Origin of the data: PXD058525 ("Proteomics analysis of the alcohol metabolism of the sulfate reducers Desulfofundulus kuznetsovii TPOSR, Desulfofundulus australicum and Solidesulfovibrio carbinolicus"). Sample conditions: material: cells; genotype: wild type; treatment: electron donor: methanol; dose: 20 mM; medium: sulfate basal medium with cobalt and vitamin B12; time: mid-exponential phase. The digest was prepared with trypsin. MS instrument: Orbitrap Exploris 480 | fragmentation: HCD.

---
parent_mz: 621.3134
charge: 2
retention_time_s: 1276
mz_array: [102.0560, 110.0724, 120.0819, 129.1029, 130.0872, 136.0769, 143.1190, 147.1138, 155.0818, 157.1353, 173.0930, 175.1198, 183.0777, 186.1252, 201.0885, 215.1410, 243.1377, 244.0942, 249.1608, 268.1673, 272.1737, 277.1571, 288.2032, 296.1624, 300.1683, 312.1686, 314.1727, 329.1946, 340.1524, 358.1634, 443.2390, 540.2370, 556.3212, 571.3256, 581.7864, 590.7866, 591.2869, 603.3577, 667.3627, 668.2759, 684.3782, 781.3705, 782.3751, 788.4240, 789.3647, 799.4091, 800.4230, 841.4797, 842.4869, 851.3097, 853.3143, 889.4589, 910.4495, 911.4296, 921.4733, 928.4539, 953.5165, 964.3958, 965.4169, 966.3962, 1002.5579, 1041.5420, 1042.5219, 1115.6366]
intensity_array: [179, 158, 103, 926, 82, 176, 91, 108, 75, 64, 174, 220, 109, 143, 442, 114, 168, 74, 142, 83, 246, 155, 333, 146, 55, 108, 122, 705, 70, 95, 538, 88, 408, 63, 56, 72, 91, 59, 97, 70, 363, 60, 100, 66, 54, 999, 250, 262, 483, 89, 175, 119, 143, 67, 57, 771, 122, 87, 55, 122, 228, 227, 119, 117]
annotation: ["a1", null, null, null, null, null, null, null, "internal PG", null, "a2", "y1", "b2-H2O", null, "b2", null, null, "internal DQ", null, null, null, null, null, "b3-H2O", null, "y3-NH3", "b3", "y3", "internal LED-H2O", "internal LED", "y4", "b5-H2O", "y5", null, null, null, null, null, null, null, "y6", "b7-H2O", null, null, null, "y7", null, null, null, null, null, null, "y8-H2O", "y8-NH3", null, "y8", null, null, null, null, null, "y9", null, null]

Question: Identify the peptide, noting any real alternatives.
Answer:
1) EALEDQLNPGR | near certain

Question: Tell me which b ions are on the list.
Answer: b2 and b3.

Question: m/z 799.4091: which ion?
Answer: Ion: y7. m/z: 799.4091. Corresponds to the last 7 residues (DQLNPGR), charge 1+.

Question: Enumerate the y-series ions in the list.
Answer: y1, y3, y4, y5, y6, y7, y8 and y9.